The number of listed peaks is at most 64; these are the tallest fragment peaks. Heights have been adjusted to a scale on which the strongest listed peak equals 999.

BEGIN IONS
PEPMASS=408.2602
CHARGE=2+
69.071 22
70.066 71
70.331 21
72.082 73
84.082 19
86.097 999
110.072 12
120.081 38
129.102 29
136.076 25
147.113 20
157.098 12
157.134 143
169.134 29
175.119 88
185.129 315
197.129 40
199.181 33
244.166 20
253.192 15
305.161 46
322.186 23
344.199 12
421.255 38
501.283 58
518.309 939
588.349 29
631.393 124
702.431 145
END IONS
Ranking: {"IAIPVFR": "99%"}
Chemical formula: C40H66N10O8
Precursor error: -0.8 ppm
Share of listed intensity explained: 93%
Cleavages seen: 6 of 6
Species: Enterobacter cloacae
Neutral mass: 814.506 Da
Assignments: 70.066 is imm. P, 72.082 is imm. V, 86.097 is imm. L/I, 120.081 is imm. F, 157.134 is a2, 169.134 is internal-PV-CO, 175.119 is y1, 185.129 is b2, 197.129 is internal-PV, 305.161 is y2-NH3, 322.186 is y2, 344.199 is internal-PVF, 421.255 is y3, 501.283 is y4-NH3, 518.309 is y4, 631.393 is y5, 702.431 is y6

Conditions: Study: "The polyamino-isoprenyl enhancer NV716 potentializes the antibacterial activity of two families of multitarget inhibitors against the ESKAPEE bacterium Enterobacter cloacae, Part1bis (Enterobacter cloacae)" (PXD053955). The sample analysed here came from Enterobacter cloacae. Conditions of this sample: strain: ATCC 23355; material: cell lysate; extract: streptavidin enrichment of click-labelled proteins. The digestion used trypsin. Analysis was carried out on Q Exactive Plus. Peaks come from MaxQuant's processed lists, in which most multiply charged fragments are given as 1+.